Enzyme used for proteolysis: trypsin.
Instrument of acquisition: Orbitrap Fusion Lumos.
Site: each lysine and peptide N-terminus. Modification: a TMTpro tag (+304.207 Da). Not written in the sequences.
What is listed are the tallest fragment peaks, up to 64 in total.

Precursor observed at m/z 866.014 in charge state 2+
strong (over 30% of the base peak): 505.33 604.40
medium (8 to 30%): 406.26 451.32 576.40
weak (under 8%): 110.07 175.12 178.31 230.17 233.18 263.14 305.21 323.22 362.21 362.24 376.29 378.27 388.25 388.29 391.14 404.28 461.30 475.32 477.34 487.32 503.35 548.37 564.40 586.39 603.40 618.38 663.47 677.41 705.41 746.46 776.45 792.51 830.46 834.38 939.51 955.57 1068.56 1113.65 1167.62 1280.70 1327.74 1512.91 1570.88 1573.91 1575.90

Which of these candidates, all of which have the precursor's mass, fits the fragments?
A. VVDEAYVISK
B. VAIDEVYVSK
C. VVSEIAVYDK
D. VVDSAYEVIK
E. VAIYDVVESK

D (VVDSAYEVIK). Number of matched b and y ions: 7 for A, 5 for B, 5 for C, 16 for D and 5 for E.

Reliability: 0.99
Fragment assignments:
451.32: y1
564.40: y2
663.47: y3
792.51: y4
955.57: y5
1113.65: y7
1327.74: y9
404.28: b1
503.35: b2
618.38: b3
705.41: b4
776.45: b5
939.51: b6
1068.56: b7
1167.62: b8
1280.70: b9
376.29: a1
677.41: a4
305.21: whole tag